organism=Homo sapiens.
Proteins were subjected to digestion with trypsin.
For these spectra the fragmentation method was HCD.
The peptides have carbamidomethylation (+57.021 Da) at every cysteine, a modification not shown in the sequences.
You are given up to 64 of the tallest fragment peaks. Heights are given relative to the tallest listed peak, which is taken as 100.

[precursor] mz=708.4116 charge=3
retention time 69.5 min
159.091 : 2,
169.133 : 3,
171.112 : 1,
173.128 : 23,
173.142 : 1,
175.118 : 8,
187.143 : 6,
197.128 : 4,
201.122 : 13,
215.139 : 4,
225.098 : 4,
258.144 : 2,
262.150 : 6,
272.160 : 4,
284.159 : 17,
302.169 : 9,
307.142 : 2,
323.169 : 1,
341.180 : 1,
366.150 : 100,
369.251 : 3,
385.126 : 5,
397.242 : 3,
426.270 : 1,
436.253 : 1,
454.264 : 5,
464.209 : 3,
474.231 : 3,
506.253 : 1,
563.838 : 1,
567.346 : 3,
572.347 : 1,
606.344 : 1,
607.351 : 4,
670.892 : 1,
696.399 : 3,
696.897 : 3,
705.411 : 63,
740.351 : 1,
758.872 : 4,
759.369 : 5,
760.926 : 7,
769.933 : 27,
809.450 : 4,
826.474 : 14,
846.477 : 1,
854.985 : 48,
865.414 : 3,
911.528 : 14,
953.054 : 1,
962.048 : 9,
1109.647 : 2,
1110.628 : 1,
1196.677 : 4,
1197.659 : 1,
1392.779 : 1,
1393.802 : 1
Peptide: SLTLGIEPVSPTSLRVGLQR (almost certain)
Modifications: none
Monoisotopic mass: 2122.2110 Da
Precursor mass error: +0.9 ppm
Protein's organism: Homo sapiens
Precursor neutral mass: 2122.213 Da
Order not shown by the fragments: S1-L2, P8-V9, P11-R15, V16-Q19
Ions assigned: 169.133 (int. PV-CO); 171.112 (int. LG); 173.128 (a2); 175.118 (y1); 187.143 (int. LT-CO); 197.128 (int. PV); 201.122 (b2); 215.139 (int. LT); 272.160 (int. TLG); 284.159 (b3-H2O); 302.169 (b3); 397.242 (b4-H2O); 454.264 (b5-H2O); 563.838 (y10++); 567.346 (b6-H2O); 572.347 (y5); 607.351 (y11++); 696.897 (y13-NH3++); 705.411 (y13++); 760.926 (y14-H2O++); 769.933 (y14++); 826.474 (y15++); 846.477 (y16-NH3++); 854.985 (y16++); 911.528 (y17++); 962.048 (y18++); 1109.647 (y10-NH3); 1196.677 (y11-NH3); 1392.779 (y13-NH3)